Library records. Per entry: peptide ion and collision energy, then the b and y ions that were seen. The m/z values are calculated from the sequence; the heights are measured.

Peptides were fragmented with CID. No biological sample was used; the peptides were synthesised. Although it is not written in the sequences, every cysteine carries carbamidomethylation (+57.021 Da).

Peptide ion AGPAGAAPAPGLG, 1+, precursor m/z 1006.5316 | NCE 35
297.156: 0.01 <b4>
343.198: 0.39 <y4>
354.177: 0.02 <b5>
414.235: 0.01 <y5>
425.214: 0.09 <b6>
496.251: 0.20 <b7>
511.287: 0.85 <y6>
582.325: 0.24 <y7>
593.304: 0.10 <b8>
653.362: 0.02 <y8>
664.341: 1.00 <b9>
710.383: 0.07 <y9>
761.394: 0.03 <b10>
781.420: 0.01 <y10>
818.416: 0.06 <b11>
878.473: 0.28 <y11>
931.500: 0.75 <b12>
935.495: 0.01 <y12>

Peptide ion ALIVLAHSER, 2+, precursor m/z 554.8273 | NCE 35
175.119: 0.04 <y1>
185.128: 0.16 <b2>
298.213: 0.34 <b3>
300.148: 0.03 <y5++>
304.162: 0.04 <y2>
356.690: 0.10 <y6++>
359.734: 0.01 <b7++>
391.194: 0.23 <y3>
397.281: 0.34 <b4>
403.250: 0.01 <b8++>
406.225: 0.38 <y7++>
462.767: 0.76 <y8++>
467.771: 0.01 <b9++>
510.365: 0.18 <b5>
528.253: 0.61 <y4>
581.402: 0.15 <b6>
599.290: 0.98 <y5>
712.374: 1.00 <y6>
718.461: 0.14 <b7>
805.493: 0.04 <b8>
811.442: 0.63 <y7>
924.526: 0.19 <y8>
934.536: 0.07 <b9>
1037.610: 0.01 <y9>

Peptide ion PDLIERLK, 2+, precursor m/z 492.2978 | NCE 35
147.113: 0.05 <y1>
213.087: 0.70 <b2>
260.197: 0.08 <y2>
273.174: 0.01 <y4++>
326.171: 0.74 <b3>
329.716: 0.02 <y5++>
362.703: 0.07 <b6++>
386.258: 1.00 <y6++>
416.298: 0.38 <y3>
419.245: 0.05 <b7++>
439.255: 0.33 <b4>
443.771: 0.28 <y7++>
545.341: 0.95 <y4>
568.298: 0.13 <b5>
658.425: 0.78 <y5>
724.399: 0.17 <b6>
771.509: 0.98 <y6>
837.483: 0.34 <b7>
886.536: 0.33 <y7>

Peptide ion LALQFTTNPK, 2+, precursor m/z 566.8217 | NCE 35
185.128: 0.12 <b2>
244.166: 0.19 <y2>
280.656: 0.01 <y5++>
298.213: 0.14 <b3>
354.190: 0.01 <y6++>
358.208: 0.19 <y3>
418.219: 0.06 <y7++>
426.271: 0.17 <b4>
459.256: 0.16 <y4>
510.280: 0.05 <y9++>
560.304: 0.23 <y5>
573.340: 0.08 <b5>
674.387: 0.05 <b6>
707.372: 1.00 <y6>
775.435: 0.06 <b7>
835.431: 0.55 <y7>
889.478: 0.15 <b8>
948.515: 0.29 <y8>
986.531: 0.01 <b9>
1019.552: 0.06 <y9>

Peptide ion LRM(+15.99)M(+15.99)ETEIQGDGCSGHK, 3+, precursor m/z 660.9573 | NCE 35
209.118: 0.03 <b3++>
270.192: 0.03 <b2>
282.635: 0.02 <b4++>
284.172: 0.01 <y2>
294.632: 0.02 <y5++>
323.142: 0.18 <y6++>
341.193: 0.06 <y3>
347.157: 0.07 <b5++>
380.656: 0.05 <y7++>
397.680: 0.07 <b6++>
409.167: 0.12 <y8++>
417.228: 0.04 <b3>
428.225: 0.08 <y4>
462.202: 0.24 <b7++>
473.196: 0.14 <y9++>
518.744: 0.32 <b8++>
529.738: 0.26 <y10++>
564.263: 0.12 <b4>
582.773: 0.24 <b9++>
588.256: 0.14 <y5>
594.259: 0.17 <y11++>
611.284: 0.23 <b10++>
644.783: 0.29 <y12++>
645.277: 0.40 <y6>
668.797: 0.01 <b11++>
693.306: 0.06 <b5>
697.308: 0.03 <b12++>
709.304: 0.01 <y13++>
760.304: 0.20 <y7>
777.323: 0.04 <b13++>
794.354: 0.13 <b6>
817.326: 1.00 <y8>
849.350: 0.04 <b15++>
856.340: 0.08 <y15++>
917.879: 0.16 <b16++>
923.396: 0.60 <b7>
934.390: 0.03 <y16++>
945.384: 0.26 <y9>
1036.480: 0.27 <b8>
1058.468: 0.13 <y10>
1164.539: 0.06 <b9>
1187.511: 0.01 <y11>
1221.560: 0.01 <b10>
1336.587: 0.06 <b11>
1417.601: 0.01 <y13>
1697.693: 0.01 <b15>

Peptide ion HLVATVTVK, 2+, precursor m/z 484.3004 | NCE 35
147.113: 0.02 <y1>
211.132: 0.01 <b4++>
246.181: 0.03 <y2>
251.150: 0.58 <b2>
261.655: 0.01 <b5++>
274.176: 0.01 <y5++>
311.190: 0.01 <b6++>
347.229: 0.04 <y3>
350.219: 0.08 <b3>
359.229: 0.01 <y7++>
361.713: 0.02 <b7++>
411.248: 0.01 <b8++>
415.771: 0.01 <y8++>
421.256: 0.02 <b4>
446.297: 0.01 <y4>
522.303: 0.02 <b5>
547.345: 0.03 <y5>
618.382: 0.25 <y6>
621.372: 0.03 <b6>
717.451: 1.00 <y7>
722.420: 0.05 <b7>
821.488: 0.03 <b8>
830.535: 0.23 <y8>

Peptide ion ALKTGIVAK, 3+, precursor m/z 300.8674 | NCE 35
147.113: 0.07 <y1>
157.115: 0.21 <b3++>
159.113: 0.11 <y3++>
185.128: 0.17 <b2>
207.639: 0.01 <b4++>
215.655: 0.05 <y4++>
218.150: 0.15 <y2>
236.150: 0.02 <b5++>
244.166: 0.06 <y5++>
292.692: 0.32 <b6++>
294.689: 0.47 <y6++>
313.223: 0.01 <b3>
317.218: 0.43 <y3>
342.226: 0.10 <b7++>
358.737: 1.00 <y7++>
377.745: 0.02 <b8++>
414.271: 0.03 <b4>
415.279: 0.44 <y8++>
430.302: 0.03 <y4>
471.293: 0.05 <b5>
487.324: 0.03 <y5>
584.377: 0.04 <b6>
588.372: 0.01 <y6>